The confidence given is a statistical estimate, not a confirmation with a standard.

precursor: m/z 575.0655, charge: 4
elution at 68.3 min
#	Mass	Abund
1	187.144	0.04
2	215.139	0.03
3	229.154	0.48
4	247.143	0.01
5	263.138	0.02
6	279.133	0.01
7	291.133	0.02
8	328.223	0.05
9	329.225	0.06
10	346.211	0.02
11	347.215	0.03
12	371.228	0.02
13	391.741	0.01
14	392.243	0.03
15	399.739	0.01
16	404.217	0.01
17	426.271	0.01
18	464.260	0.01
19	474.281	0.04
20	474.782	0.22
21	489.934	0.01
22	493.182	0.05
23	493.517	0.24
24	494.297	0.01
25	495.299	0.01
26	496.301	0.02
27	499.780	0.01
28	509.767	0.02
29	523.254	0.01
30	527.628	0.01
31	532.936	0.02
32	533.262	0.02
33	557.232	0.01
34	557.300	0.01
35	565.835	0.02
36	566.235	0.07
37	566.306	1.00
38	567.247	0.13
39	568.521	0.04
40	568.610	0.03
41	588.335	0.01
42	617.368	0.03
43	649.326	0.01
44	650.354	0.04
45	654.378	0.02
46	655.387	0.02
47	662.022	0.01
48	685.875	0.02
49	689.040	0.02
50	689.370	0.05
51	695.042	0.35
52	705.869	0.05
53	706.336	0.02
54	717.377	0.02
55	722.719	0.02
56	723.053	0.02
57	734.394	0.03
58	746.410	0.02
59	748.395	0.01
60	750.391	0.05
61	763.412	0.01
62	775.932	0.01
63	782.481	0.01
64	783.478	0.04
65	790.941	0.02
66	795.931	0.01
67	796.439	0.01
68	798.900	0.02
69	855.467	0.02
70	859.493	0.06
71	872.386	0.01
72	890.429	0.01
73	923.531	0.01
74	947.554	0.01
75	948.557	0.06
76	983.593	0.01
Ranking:
1. TIVKNLEEANQRAIEAEQKL 90%
Modified residues: none
Precursor error: -2.5 ppm
Explained intensity: 19%
From protein: ATP synthase subunit b, chloroplastic (atpF, Q8HTL5)
Position in protein: 55-74
Peptide ends: one end was not made by the enzyme
Residues whose order the peaks leave open: T1-I2, K4-E7, N10-A13, A16-K19
Peak annotations: 187.144: a2, 215.139: b2, 371.228: y3-NH3, 399.739: b7²⁺, 464.260: b8²⁺, 489.934: b13³⁺, 499.780: b9²⁺, 527.628: b14³⁺, 588.335: y5, 650.354: y11²⁺, 662.022: y17³⁺, 685.875: y12²⁺, 695.042: y18³⁺, 717.377: y6, 722.719: b19³⁺, 723.053: b19³⁺ M+1, 734.394: b13²⁺, 750.391: y13²⁺, 790.941: b14²⁺, 855.467: b15²⁺

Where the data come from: The material is from Chlamydomonas reinhardtii. The sample: run type: fraction series; strain: UTEX 90; material: whole-cell native extract; treatment: DSSO crosslinking (0.5 mM, 1 hour); extract: size exclusion chromatography fraction of native extract; fraction: SEC fraction 10. The sample was digested using chymotrypsin. Mass spectrometer Orbitrap Fusion Lumos, fragmentation CID.